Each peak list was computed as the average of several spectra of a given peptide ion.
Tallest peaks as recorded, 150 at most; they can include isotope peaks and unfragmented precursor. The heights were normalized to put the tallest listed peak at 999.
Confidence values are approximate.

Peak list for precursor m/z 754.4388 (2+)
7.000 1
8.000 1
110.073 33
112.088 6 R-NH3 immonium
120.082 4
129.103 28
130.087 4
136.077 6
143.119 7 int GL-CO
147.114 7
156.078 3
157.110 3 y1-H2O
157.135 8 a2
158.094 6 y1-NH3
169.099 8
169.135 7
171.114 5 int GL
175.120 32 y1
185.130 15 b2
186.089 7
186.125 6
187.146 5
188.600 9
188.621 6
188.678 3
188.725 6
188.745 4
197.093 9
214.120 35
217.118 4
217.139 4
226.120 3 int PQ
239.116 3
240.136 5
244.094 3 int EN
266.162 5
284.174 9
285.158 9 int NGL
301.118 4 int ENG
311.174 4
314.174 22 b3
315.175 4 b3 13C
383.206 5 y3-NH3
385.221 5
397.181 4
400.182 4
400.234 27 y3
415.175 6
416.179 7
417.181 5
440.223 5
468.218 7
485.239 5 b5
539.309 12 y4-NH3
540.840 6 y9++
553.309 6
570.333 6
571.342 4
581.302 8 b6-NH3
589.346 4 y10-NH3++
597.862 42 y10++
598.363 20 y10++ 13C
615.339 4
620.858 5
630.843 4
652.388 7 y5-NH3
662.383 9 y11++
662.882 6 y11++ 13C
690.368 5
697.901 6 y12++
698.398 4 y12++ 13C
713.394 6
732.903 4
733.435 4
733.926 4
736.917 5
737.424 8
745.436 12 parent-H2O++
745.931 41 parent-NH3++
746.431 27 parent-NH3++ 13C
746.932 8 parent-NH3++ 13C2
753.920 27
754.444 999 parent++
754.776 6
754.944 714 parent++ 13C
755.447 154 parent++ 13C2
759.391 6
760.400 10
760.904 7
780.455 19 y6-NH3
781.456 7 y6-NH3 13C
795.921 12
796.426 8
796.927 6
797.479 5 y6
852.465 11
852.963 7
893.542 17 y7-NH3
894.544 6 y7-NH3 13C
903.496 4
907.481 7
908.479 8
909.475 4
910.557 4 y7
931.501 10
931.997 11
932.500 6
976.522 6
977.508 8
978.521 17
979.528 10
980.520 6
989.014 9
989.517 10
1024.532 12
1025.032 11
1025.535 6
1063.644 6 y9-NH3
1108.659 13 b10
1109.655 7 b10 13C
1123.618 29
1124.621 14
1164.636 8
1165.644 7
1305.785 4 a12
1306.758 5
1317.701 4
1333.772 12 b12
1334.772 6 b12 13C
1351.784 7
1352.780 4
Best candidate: LAENGLIQIRPQR
Chance of being right: 0.99
Calculated monoisotopic mass: 1506.8631 Da | Explained intensity: 78% | Bond coverage: 9 of 12 | From protein: HTH-type transcriptional repressor RspR (rspR, P0ACM2) | Stretches of unproven order: Q8-R10, P11-Q12

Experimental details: In terms of species, the sample is from Escherichia coli. Fragment ions were generated by HCD.